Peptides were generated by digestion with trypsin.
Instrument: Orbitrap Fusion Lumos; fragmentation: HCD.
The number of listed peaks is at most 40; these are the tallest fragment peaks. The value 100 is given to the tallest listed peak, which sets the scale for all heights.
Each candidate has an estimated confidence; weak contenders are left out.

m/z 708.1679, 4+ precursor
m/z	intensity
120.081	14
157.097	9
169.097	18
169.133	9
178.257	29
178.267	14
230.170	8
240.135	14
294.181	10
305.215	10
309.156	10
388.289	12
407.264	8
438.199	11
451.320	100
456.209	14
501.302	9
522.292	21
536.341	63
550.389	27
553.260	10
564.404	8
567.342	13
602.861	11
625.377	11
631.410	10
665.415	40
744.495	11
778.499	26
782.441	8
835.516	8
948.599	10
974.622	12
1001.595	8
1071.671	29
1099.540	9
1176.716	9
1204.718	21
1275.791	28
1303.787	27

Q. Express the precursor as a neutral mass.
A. 2828.642 Da, the result of (m/z minus 1.00728) times 4.

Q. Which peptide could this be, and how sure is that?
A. {"GVAGALRPLLQGAVPAASEPPVLDVK(+304.21)": 0.99}

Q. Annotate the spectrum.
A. 451.320: y1+ | 536.341: y7++ | 665.415: y3+ | 1071.671: y7+ | 1275.791: a14+ | 550.389: y2+ | 1303.787: b14+ | 778.499: y4+ | 522.292: internal PPVLD | 1204.718: b13+ | 169.097: internal PA | 456.209: internal PAASE | 240.135: internal PAA | 567.342: b12++ | 974.622: y6+ | 625.377: b7+ | 602.861: b13++ | 305.215: tag ion | 553.260: internal PAASEP | 294.181: internal PPV | 948.599: b10+ | 157.097: b2+ | 1176.716: a13+ | 407.264: internal PPVL | 835.516: b9+